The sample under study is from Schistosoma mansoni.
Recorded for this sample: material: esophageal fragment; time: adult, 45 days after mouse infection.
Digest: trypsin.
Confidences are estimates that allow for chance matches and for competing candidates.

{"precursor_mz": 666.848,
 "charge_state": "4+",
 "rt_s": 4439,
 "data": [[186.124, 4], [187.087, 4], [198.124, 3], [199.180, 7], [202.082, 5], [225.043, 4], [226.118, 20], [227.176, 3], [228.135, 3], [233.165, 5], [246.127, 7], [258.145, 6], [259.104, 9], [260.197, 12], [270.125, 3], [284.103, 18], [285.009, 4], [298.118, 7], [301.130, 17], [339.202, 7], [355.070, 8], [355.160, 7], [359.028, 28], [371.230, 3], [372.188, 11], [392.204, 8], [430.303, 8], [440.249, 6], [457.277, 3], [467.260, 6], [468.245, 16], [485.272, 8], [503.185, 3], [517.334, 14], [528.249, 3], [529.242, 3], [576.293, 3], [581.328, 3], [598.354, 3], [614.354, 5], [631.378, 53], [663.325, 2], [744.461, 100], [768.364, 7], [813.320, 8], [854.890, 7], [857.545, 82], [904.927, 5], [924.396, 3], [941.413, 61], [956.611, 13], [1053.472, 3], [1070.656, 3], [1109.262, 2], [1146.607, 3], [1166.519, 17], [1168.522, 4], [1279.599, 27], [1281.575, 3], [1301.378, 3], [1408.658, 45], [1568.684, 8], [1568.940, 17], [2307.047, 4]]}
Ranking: {"KFYHSYDPQLEWNVLLNSGILK": "highly likely"}
Mods: none | Chemical formula: C126H186N30O34 | Bond coverage: 14 of 21 | Residues the ladder does not order: K1-H4, Y6-D7, P8-Q9, G19-I20, L21-K22
Annotation:
y2 +LK: 260.197
y4 +GI: 430.303
y5 +S: 517.334
y6 +N: 631.378
y7 +L: 744.461
y8 +L: 857.545
y9 +V: 956.611
y10 +N: 1070.656
b4: 576.293
b5 +S: 663.325
b7 +YD: 941.413
b9 +PQ: 1166.519
b10 +L: 1279.599
b11 +E: 1408.658
b13(2+) +WN: 854.890
y6-17: 614.354
b7-17: 924.396
internal PQ-28: 198.124
internal LL-28: 199.180
internal NS: 202.082
internal PQ: 226.118
internal LL: 227.176
internal LN: 228.135
internal SGI: 258.145
internal NSG: 259.104
internal YH: 301.130
internal PQL: 339.202
internal SGIL: 371.230
internal LNSG: 372.188
internal PQLE: 468.245
internal HSYD: 503.185
internal EWNV: 529.242
internal PQLEWN: 768.364